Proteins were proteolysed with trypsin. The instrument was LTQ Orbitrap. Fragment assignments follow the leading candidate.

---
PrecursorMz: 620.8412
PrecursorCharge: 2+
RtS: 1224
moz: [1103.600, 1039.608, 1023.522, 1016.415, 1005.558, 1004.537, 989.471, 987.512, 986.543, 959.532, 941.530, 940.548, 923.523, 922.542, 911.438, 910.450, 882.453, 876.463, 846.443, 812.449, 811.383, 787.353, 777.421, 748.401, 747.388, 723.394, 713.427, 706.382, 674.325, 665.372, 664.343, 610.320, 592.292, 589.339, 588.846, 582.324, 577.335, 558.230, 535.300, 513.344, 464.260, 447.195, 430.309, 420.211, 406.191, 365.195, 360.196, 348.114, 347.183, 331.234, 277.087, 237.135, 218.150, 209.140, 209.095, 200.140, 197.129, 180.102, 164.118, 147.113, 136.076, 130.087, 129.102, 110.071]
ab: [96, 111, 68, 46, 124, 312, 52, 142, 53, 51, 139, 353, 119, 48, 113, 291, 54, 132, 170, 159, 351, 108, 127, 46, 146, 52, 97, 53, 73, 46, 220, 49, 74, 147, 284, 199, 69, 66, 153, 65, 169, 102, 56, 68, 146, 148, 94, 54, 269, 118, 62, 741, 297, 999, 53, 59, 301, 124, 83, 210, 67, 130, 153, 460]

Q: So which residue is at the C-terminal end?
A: Lysine, K.

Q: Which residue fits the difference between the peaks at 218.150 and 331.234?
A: The difference is 113.084, which corresponds to leucine or isoleucine (L/I), residue mass 113.084.

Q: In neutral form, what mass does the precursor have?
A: Using (m/z − 1.00728) × 2, the mass is 1239.668 Da.

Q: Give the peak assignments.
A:
m/z 110.071: imm(H)
m/z 129.102: y1-H2O+
m/z 130.087: y1-NH3+
m/z 147.113: y1+
m/z 200.140: y2-H2O+
m/z 209.140: a2+
m/z 218.150: y2+
m/z 237.135: b2+
m/z 277.087: internal EM(ox)
m/z 331.234: y3+
m/z 347.183: b3-H2O+
m/z 360.196: internal M(ox)VI
m/z 365.195: b3+
m/z 406.191: b7++
m/z 430.309: y4+
m/z 464.260: b4+
m/z 513.344: y5-CH4SO+
m/z 535.300: b5+
m/z 577.335: y5+
m/z 664.343: b6+
m/z 706.382: y6+
m/z 777.421: y7+
m/z 811.383: b7+
m/z 846.443: b8-CH4SO+
m/z 882.453: a8+
m/z 910.450: b8+
m/z 940.548: y9-CH4SO+
m/z 959.532: b9-CH4SO+
m/z 986.543: y9-H2O+
m/z 987.512: y9-NH3+
m/z 1004.537: y9+
m/z 1023.522: b9+
m/z 1103.600: y10+

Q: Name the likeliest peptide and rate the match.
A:
1. HVQVAEM(ox)VIAK	99%

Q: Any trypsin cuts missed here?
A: No.